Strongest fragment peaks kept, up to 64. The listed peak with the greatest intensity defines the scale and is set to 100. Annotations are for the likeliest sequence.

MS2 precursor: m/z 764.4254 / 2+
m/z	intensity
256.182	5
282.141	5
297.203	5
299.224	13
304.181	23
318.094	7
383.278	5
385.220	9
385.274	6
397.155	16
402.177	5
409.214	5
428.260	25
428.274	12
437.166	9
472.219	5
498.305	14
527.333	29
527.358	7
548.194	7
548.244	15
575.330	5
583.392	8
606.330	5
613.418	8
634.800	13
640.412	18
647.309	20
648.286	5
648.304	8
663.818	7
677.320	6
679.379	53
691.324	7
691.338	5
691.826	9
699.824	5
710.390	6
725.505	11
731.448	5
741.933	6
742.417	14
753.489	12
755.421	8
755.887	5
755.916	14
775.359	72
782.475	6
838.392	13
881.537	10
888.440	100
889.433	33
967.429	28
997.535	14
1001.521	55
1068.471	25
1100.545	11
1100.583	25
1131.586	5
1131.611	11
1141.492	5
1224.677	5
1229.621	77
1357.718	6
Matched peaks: 647.31: y5+; 775.36: y6+; 888.44: y7+; 1001.52: y8+; 1100.58: y9+; 1229.62: y10+; 1357.72: y11+; 679.38: y11++; 640.41: b5+; 753.49: b6+; 881.54: b7+; 1224.68: b10+; 755.42: prec-H2O++; 755.92: prec-NH3++
Potential peptides:
1. [Carbamidomethyl]-LKEVLLQVEDER (confidence 0.70)
2. another sequence or form (confidence 0.30)
Measured neutral mass: 1526.836 Da

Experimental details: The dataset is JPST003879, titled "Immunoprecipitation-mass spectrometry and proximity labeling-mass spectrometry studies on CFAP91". The sample under study is from Mus musculus. Recorded for this sample: method: nanoLC-MS/MS, timsTOF Pro. Proteins were cut into peptides with trypsin.